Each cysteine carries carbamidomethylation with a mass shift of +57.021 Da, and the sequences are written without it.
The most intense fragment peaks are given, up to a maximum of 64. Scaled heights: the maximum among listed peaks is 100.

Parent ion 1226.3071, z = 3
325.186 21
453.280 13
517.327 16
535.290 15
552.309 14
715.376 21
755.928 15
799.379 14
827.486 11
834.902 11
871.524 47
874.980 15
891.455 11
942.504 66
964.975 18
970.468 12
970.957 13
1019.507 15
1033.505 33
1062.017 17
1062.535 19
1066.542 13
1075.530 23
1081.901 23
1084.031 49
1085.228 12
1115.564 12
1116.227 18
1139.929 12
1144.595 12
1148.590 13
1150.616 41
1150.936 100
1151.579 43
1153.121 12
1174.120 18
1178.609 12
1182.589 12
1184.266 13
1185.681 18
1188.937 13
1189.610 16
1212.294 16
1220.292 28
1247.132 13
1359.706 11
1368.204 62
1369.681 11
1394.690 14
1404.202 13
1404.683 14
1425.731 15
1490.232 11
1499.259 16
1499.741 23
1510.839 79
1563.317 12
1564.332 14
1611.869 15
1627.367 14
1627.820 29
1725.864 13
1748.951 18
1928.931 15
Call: LNPVGAKFDPYEHEALFHTPVEGKEPGTVALVSK
Match confidence: good, 90%
Modified residues: none
Calculated monoisotopic mass: 3675.8937 Da
Error: +1.6 ppm
Intensity explained: 52%
Backbone bonds with an ion: 14 of 33
Species: Homo sapiens
Order not shown by the fragments: L1-P3, V4-A6, P10-E14, P20-E22, G23-E25, P26-V29, A30-K34
Peak identities: 325.186 -> b3; 453.280 -> PVGAK internal; 517.327 -> y5; 535.290 -> b6-NH3; 552.309 -> b6; 755.928 -> y15²⁺; 799.379 -> b14²⁺; 827.486 -> b8; 834.902 -> b15²⁺; 871.524 -> y9; 874.980 -> y17²⁺; 891.455 -> b16²⁺; 942.504 -> b9; 964.975 -> b17²⁺; 1033.505 -> b18²⁺; 1075.530 -> b19-NH3²⁺; 1084.031 -> b19²⁺; 1185.681 -> y12; 1220.292 -> p-H2O³⁺; 1359.706 -> y25-NH3²⁺; 1368.204 -> y25²⁺; 1394.690 -> b25-H2O²⁺; 1425.731 -> y26²⁺; 1490.232 -> y27-H2O²⁺; 1499.259 -> y27²⁺; 1510.839 -> y15; 1563.317 -> y28²⁺; 1611.869 -> y16; 1748.951 -> y17; 1928.931 -> b17

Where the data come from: The study covers Homo sapiens and Mus musculus. Protease used: trypsin. Acquisition instrument: Q Exactive.